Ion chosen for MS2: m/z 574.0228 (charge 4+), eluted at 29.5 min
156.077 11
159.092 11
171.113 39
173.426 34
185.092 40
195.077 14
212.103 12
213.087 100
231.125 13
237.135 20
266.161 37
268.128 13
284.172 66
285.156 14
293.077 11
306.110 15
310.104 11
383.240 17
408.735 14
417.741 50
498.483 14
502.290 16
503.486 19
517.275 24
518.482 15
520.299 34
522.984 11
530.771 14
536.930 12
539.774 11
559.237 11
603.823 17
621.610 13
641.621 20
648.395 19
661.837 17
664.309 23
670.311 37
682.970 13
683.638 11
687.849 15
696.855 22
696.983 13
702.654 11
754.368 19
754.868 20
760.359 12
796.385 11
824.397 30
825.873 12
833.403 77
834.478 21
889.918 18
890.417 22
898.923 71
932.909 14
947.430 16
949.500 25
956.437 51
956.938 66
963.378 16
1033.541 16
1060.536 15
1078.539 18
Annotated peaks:
| m/z | ion |
|---|---|
| 284.172 | y(2) +HK |
| 383.240 | y(3) +V |
| 520.299 | y(4) +H |
| 648.395 | y(5) +K |
| 834.478 | y(6) +W |
| 417.741 | y(6)^2+ |
| 949.500 | y(7) +D |
| 1078.539 | y(8) +E |
| 539.774 | y(8)^2+ |
| 603.823 | y(9)^2+ +K |
| 696.855 | y(11)^2+ +AD |
| 754.368 | y(12)^2+ +D |
| 536.930 | y(13)^3+ +T |
| 833.403 | y(14)^2+ +G |
| 898.923 | y(15)^2+ +M |
| 956.437 | y(16)^2+ +D |
| 670.311 | y(17)^3+ +P |
| 171.113 | b(2) +GL |
| 285.156 | b(3) +N |
| 266.161 | y(2)-H2O |
| 502.290 | y(4)-H2O |
| 1060.536 | y(8)-H2O |
| 530.771 | y(8)-H2O^2+ |
| 687.849 | y(11)-H2O^2+ |
| 796.385 | y(13)-NH3^2+ |
| 824.397 | y(14)-H2O^2+ |
| 889.918 | y(15)-H2O^2+ |
| 890.417 | y(15)-NH3^2+ |
| 947.430 | y(16)-H2O^2+ |
| 268.128 | b(3)-NH3 |
| 185.092 | internal PD-CO |
| 212.103 | internal NP |
| 213.087 | internal PD |
| 237.135 | internal HV |
| 159.092 | imm(W) |
| 754.868 | y(12)^2+ iso1 |
| 956.938 | y(16)^2+ iso1 |
Putative IDs:
1. GLNPDMGTDADKEDWKHVHK [99%]
Calculated mass: 2292.0593 Da | Bond coverage: 16 of 19 | Neutral mass: 2292.062 Da | Residues whose order the peaks leave open: G1-L2, A10-D11, H19-K20

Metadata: The enzyme used for digestion was trypsin. Tandem mass spectra were obtained on Orbitrap Fusion by means of HCD fragmentation.